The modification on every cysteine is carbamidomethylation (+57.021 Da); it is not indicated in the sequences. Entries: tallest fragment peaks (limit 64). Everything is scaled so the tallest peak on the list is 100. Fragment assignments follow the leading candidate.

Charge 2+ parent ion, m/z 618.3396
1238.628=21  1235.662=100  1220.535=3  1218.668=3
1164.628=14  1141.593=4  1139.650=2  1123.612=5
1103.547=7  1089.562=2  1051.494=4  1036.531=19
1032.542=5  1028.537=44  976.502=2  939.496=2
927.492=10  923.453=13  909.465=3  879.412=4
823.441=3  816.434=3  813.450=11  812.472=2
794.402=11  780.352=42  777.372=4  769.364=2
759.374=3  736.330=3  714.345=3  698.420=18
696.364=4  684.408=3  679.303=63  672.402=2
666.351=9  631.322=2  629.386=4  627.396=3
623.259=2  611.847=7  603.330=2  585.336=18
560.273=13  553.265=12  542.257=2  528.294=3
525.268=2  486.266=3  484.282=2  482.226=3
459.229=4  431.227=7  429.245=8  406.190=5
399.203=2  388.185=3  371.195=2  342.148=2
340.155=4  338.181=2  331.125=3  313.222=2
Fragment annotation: 406.190 (y4), 553.265 (y5), 666.351 (y6), 794.402 (y7), 923.453 (y8), 1036.531 (y9), 1164.628 (y10), 313.222 (b3), 1032.542 (b9), 1089.562 (b10), 388.185 (y4-H2O), 777.372 (y7-NH3), 812.472 (b7-H2O), 813.450 (b7-NH3), 1235.662 (p)
Ranked matches: {"AKIEQLFSDGK": "almost certain, 99%"}
Elemental formula: C55H90N14O18; Theoretical neutral mass: 1234.6558 Da; Intensity explained: 37%; Bonds covered: 9 of 10; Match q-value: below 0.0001; Source protein: ATP-binding cassette, subfamily F, uup (SAMN05444388_102577, A0A1M5JKT1); Position in protein: 574-584

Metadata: Derived from Flavobacterium johnsoniae. Proteolysis was carried out with trypsin. The mass spectrometer was timsTOF Pro.